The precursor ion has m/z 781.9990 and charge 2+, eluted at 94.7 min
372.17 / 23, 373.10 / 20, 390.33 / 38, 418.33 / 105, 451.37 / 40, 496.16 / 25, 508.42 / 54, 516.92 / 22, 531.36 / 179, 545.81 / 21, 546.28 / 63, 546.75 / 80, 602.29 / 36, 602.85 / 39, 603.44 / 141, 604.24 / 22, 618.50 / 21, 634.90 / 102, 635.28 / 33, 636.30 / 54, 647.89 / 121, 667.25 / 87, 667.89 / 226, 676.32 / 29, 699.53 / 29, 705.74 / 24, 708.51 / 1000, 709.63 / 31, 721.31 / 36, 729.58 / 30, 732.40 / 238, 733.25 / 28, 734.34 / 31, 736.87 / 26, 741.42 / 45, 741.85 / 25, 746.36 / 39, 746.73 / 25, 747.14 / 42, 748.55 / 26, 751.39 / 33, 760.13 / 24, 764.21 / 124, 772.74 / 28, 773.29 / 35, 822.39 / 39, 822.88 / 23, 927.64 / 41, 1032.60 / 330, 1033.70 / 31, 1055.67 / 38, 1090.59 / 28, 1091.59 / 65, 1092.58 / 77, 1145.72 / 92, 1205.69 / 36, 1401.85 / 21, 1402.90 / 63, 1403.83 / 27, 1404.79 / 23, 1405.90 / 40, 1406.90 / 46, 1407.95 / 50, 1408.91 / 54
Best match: (+304.21)-ILPLWQGK(+304.21), probability 65% or (+304.21)-LLPLWQGK(+304.21), probability 30%
Precursor neutral mass: 1561.983 Da
Ions assigned under the best match:
372.17 / 23 none, 373.10 / 20 none, 390.33 / 38 a1, 418.33 / 105 b1, 451.37 / 40 y1, 496.16 / 25 none, 508.42 / 54 y2, 516.92 / 22 y6 2+, 531.36 / 179 b2, 545.81 / 21 none, 546.28 / 63 none, 546.75 / 80 none, 602.29 / 36 none, 602.85 / 39 none, 603.44 / 141 none, 604.24 / 22 none, 618.50 / 21 none, 634.90 / 102 none, 635.28 / 33 none, 636.30 / 54 y3, 647.89 / 121 none, 667.25 / 87 none, 667.89 / 226 none, 676.32 / 29 none, 699.53 / 29 none, 705.74 / 24 none, 708.51 / 1000 none, 709.63 / 31 none, 721.31 / 36 none, 729.58 / 30 none, 732.40 / 238 none, 733.25 / 28 none, 734.34 / 31 none, 736.87 / 26 none, 741.42 / 45 none, 741.85 / 25 none, 746.36 / 39 none, 746.73 / 25 none, 747.14 / 42 none, 748.55 / 26 none, 751.39 / 33 none, 760.13 / 24 none, 764.21 / 124 none, 772.74 / 28 none, 773.29 / 35 none, 822.39 / 39 y4, 822.88 / 23 none, 927.64 / 41 b5, 1032.60 / 330 y6, 1033.70 / 31 y6 isotope, 1055.67 / 38 b6, 1090.59 / 28 none, 1091.59 / 65 none, 1092.58 / 77 none, 1145.72 / 92 y7, 1205.69 / 36 none, 1401.85 / 21 none, 1402.90 / 63 none, 1403.83 / 27 none, 1404.79 / 23 none, 1405.90 / 40 none, 1406.90 / 46 none, 1407.95 / 50 none, 1408.91 / 54 none

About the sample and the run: Sample species: Streptomyces formicae. Sample conditions: material: whole-cell biomass; medium: SFM agar; time: 5 days growth. Digest: trypsin. Spectra were acquired by CID fragmentation; the instrument was Orbitrap Eclipse. The fragment scans are low resolution (about ±0.5 m/z).